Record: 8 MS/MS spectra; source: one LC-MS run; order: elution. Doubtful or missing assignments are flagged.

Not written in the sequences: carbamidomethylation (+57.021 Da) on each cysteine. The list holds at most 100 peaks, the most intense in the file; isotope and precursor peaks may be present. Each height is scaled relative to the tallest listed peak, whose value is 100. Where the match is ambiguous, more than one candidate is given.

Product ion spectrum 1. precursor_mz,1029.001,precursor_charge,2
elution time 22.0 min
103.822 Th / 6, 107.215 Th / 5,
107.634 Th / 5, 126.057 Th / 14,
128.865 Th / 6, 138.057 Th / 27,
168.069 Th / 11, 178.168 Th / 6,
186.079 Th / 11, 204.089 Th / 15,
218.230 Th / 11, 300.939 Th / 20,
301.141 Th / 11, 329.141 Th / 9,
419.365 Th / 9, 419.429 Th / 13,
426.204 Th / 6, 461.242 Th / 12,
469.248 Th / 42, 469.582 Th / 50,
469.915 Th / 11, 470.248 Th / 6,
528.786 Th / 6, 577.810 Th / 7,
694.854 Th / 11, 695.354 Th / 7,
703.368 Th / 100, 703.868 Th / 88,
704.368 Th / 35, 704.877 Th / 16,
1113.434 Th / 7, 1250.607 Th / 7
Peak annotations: no ion series assigned
Suggested sequence: none found

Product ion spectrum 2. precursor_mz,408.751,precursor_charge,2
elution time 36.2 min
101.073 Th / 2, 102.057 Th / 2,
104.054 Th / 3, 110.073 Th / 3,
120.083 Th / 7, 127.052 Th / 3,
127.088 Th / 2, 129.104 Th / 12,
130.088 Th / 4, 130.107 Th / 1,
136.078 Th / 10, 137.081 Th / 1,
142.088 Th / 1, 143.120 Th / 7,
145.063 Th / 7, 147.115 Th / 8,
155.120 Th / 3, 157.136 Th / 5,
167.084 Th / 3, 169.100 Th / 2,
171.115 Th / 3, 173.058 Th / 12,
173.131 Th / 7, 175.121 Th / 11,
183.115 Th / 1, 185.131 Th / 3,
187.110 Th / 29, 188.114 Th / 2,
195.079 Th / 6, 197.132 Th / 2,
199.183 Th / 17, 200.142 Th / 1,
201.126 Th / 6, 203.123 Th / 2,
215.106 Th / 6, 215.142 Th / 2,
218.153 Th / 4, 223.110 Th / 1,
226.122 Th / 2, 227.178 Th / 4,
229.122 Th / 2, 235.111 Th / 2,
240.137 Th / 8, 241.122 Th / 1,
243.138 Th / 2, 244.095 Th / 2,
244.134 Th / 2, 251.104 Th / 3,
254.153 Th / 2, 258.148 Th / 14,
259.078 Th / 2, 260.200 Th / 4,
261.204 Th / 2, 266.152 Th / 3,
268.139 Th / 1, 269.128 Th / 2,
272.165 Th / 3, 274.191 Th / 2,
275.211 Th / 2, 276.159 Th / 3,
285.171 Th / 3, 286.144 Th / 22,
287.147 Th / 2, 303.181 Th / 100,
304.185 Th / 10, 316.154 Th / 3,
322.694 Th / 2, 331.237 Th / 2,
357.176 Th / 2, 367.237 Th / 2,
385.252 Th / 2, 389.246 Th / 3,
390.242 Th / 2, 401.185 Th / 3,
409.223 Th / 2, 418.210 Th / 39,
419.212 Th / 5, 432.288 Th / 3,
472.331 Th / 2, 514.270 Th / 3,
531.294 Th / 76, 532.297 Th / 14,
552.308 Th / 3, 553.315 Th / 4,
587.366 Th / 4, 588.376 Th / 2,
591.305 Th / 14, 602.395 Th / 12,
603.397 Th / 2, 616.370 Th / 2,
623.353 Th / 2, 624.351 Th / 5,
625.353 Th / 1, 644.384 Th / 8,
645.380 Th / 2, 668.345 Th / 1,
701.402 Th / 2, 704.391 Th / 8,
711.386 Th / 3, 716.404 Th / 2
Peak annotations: 147.115 = y1, 218.153 = y2, 331.237 = y3, 432.288 = y4, 602.395 = y6, 215.106 = b2, 286.144 = b3, 129.104 = y1-H2O, 130.088 = y1-NH3, 200.142 = y2-H2O, 201.126 = y2-NH3, 187.110 = a2, 258.148 = a3, 130.107 = y1-H2O isotope, 188.114 = a2 isotope, 287.147 = b3 isotope, 603.397 = y6 isotope
Suggested sequence: DVAVTIAK, fairly confident
Mods: none
Explained intensity: 20%
Residues whose order the peaks leave open: D1-V2
Further peaks fit a co-eluting peptide: DGLLDQR, charge 2, m/z 408.72; its peaks: 173.058 = b2, 175.121 = y1, 303.181 = y2, 418.210 = y3, 531.294 = y4, 644.384 = y5, 701.402 = y6

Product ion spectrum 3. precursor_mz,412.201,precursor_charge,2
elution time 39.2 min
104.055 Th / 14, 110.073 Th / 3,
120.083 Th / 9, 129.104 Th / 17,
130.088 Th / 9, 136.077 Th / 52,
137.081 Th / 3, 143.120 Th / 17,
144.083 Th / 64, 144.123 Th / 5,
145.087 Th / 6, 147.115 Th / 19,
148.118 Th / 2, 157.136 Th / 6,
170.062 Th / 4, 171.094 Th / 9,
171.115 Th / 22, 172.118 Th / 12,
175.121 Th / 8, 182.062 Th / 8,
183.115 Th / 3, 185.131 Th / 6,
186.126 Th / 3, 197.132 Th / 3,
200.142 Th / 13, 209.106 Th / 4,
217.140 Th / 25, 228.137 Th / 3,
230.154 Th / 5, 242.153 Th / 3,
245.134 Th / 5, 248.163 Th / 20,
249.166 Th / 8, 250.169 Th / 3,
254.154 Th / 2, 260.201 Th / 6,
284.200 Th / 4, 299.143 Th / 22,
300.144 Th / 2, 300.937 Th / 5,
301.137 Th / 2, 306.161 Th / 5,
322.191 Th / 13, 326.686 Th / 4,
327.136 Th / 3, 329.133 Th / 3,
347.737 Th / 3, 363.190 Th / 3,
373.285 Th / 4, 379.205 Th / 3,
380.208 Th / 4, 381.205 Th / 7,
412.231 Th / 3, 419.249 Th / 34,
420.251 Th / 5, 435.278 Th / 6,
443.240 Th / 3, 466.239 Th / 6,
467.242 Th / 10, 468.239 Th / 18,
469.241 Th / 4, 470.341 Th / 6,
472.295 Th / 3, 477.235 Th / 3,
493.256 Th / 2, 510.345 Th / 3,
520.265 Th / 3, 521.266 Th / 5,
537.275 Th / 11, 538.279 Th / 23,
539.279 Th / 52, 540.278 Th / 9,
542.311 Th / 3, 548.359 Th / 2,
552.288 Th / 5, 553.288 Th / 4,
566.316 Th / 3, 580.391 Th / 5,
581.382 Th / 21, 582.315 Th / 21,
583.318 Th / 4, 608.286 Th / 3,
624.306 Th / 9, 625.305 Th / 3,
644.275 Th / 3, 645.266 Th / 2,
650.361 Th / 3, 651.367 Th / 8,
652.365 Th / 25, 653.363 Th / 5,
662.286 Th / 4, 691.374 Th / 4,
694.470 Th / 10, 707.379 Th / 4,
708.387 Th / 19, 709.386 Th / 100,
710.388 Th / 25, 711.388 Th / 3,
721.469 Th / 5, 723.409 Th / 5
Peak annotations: no ion series assigned
Suggested sequence: no peptide assigned

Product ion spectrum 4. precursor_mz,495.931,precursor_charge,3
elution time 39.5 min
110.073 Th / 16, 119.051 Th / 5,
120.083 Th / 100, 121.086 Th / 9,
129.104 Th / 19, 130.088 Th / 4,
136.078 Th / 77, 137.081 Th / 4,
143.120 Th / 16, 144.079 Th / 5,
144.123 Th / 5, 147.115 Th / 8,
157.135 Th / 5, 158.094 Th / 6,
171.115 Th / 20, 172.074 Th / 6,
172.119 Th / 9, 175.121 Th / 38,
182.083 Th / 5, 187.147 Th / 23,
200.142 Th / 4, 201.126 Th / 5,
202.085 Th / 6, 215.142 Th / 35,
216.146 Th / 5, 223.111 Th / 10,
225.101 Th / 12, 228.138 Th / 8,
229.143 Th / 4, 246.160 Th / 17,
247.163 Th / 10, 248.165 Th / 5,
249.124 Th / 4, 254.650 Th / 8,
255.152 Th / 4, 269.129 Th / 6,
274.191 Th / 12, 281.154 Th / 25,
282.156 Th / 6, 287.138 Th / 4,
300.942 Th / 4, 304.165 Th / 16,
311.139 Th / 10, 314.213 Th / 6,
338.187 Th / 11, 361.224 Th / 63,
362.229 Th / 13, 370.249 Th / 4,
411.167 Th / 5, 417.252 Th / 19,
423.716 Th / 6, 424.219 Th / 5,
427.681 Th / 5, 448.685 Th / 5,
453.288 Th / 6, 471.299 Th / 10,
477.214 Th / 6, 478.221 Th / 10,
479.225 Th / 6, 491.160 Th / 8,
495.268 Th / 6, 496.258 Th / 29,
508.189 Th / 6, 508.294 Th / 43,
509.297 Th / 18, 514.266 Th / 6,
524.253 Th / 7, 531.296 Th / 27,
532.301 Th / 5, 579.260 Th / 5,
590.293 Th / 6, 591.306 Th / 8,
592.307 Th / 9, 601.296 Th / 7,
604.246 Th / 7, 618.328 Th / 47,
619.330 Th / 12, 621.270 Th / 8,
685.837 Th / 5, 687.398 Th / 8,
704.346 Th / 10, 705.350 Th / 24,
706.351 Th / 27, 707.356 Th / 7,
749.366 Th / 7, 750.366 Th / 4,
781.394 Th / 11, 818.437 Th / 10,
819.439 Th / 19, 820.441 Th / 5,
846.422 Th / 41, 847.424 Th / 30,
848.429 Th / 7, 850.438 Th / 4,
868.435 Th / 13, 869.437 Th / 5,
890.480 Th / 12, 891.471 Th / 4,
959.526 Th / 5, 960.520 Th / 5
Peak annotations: 175.121 = y1, 304.165 = y2, 417.252 = y3, 531.296 = y4, 618.328 = y5, 781.394 = y6, 868.435 = y7, 370.249 = b3, 471.299 = b4, 158.094 = y1-NH3, 287.138 = y2-NH3, 514.266 = y4-NH3, 453.288 = b4-H2O, 687.398 = b6-H2O, 120.083 = immonium F, 136.078 = immonium Y, 121.086 = immonium F isotope, 137.081 = immonium Y isotope, 532.301 = y4 isotope, 619.330 = y5 isotope, 869.437 = y7 isotope
Suggested sequence: KIQTFSYSNIER, fairly confident
Mods: none
Explained intensity: 33%
Residues whose order the peaks leave open: K1-Q3

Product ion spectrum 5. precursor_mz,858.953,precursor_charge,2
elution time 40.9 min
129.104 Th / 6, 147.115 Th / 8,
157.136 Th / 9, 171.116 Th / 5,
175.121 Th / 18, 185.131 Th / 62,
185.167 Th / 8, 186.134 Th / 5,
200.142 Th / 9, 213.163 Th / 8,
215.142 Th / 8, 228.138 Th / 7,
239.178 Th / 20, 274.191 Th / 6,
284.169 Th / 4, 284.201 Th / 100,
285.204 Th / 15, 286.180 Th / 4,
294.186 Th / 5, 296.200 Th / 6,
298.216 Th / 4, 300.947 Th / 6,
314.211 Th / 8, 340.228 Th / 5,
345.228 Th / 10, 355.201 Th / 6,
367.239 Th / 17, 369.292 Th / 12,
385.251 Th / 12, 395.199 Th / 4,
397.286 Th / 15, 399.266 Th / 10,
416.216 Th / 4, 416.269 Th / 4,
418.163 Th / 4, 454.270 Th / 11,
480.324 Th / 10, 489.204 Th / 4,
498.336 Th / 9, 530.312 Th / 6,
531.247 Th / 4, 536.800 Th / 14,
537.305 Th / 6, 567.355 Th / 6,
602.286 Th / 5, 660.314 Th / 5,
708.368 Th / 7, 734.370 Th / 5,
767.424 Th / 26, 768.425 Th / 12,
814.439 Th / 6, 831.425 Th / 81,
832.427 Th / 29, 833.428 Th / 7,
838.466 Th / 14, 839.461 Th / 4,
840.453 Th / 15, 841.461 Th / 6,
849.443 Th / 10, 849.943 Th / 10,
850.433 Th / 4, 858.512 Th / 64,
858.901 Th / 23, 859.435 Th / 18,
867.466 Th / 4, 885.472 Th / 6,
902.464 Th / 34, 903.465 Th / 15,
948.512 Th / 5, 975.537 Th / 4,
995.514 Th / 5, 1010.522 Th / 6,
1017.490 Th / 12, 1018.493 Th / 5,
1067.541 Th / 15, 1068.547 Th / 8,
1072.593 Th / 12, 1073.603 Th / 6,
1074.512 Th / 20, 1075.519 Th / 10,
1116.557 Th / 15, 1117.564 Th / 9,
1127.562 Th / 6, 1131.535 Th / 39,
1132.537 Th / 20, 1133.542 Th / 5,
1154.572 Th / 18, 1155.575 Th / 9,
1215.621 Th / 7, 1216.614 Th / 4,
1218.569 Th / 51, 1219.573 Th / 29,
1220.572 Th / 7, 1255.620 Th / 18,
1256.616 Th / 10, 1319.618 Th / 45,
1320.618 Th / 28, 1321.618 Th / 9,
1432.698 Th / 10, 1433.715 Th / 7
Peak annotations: no ion series assigned
Suggested sequence: no reliable match

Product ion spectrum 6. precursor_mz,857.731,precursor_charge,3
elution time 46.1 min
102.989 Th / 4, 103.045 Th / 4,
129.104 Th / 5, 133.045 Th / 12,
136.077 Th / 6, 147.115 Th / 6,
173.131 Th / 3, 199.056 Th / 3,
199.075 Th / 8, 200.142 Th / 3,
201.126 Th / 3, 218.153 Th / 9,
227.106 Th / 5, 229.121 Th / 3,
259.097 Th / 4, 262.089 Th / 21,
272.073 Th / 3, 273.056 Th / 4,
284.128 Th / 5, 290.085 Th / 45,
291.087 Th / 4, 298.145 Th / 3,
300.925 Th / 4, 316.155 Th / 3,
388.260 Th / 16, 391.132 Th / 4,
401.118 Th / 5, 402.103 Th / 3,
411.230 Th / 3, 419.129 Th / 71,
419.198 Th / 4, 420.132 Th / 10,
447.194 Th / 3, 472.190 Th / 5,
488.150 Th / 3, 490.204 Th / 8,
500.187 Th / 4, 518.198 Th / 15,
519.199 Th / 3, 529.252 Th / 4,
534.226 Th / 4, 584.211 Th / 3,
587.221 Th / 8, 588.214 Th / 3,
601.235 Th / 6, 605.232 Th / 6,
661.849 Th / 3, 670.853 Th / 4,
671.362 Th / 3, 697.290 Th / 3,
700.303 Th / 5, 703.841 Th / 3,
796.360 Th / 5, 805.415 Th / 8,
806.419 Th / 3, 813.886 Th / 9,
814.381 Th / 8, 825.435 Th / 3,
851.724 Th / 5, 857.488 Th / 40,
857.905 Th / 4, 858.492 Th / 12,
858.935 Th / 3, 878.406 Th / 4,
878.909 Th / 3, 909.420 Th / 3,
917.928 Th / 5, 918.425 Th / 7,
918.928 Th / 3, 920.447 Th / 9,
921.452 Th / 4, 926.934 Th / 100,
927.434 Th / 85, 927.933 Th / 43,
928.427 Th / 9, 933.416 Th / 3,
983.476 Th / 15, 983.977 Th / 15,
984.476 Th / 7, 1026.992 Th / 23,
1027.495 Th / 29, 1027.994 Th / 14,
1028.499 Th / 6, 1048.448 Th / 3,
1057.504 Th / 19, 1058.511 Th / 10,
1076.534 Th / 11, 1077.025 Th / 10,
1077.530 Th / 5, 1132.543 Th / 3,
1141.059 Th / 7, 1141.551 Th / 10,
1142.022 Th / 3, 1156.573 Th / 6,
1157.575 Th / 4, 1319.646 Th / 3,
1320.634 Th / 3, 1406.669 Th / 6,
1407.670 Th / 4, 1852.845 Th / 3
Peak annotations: no ion series assigned
Suggested sequence: none found

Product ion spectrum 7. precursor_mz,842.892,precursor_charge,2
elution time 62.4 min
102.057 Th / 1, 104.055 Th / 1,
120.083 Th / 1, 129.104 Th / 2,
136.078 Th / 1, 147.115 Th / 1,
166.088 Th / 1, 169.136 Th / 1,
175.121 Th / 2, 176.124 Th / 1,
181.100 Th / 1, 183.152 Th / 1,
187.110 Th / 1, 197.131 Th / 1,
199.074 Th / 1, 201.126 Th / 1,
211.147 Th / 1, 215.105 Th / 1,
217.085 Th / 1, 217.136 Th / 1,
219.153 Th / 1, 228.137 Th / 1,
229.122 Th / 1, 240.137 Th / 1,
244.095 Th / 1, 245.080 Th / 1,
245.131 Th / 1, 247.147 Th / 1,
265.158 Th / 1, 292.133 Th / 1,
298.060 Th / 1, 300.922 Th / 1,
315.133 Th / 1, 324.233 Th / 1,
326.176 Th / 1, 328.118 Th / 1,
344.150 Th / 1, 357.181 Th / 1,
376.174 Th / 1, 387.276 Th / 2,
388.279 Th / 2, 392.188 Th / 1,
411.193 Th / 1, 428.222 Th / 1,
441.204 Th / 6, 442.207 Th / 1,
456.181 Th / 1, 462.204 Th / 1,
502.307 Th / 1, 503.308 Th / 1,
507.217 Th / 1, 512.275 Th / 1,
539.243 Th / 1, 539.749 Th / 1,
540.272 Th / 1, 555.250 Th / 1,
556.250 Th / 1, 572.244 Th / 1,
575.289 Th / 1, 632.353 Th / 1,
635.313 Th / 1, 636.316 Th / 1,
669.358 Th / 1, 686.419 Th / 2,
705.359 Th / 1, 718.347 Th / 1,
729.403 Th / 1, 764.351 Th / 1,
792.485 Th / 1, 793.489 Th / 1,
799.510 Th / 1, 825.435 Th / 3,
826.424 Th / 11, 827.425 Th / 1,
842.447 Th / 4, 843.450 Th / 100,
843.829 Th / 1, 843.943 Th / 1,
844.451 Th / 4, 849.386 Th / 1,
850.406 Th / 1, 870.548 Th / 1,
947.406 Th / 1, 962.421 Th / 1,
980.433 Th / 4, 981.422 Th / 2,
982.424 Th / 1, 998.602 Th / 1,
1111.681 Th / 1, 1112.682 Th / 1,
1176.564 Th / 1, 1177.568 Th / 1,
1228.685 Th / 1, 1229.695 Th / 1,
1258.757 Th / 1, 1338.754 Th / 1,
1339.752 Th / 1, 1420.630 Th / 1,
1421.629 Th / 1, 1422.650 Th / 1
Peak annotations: no ion series assigned
Suggested sequence: unassigned

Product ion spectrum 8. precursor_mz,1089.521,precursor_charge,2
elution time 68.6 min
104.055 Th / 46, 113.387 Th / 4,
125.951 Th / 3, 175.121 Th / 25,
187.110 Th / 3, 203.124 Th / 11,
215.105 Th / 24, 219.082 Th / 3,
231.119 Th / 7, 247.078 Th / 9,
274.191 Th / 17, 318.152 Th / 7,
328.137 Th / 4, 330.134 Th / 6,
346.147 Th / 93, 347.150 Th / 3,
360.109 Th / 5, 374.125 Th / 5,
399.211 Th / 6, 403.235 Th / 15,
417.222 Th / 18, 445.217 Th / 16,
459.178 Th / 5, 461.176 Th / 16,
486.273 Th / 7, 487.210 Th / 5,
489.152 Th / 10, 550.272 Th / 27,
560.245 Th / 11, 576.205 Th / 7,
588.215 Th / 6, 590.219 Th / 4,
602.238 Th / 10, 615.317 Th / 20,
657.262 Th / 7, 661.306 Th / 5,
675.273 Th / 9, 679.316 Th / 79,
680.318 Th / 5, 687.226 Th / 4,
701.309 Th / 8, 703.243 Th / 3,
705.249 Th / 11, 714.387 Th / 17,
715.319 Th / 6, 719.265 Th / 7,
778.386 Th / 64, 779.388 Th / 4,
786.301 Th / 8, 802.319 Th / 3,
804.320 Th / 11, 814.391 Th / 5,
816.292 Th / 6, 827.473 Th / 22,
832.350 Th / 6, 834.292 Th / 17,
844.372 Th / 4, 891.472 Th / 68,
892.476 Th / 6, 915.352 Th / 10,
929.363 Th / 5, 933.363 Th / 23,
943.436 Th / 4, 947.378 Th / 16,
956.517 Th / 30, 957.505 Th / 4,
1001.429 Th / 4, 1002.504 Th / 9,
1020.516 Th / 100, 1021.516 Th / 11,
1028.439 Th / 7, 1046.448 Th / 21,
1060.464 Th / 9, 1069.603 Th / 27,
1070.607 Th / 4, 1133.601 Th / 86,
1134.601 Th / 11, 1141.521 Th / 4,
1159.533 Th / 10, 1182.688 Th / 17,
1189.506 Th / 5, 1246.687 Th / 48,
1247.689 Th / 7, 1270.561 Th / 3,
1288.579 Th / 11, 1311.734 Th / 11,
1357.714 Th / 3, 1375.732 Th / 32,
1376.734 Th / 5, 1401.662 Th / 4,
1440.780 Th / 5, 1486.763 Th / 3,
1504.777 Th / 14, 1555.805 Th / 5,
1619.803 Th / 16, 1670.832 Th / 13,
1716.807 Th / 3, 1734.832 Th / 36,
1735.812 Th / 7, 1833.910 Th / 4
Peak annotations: no ion series assigned
Suggested sequence: not identified

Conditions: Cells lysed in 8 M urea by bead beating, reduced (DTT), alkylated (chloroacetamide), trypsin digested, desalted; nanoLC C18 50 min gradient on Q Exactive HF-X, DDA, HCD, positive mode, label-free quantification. Recorded for this sample: material: bacterial cells; medium: meat simulation medium; time: exponential growth phase. For digestion, trypsin was used. Data were collected with HCD fragmentation on Q Exactive HF-X.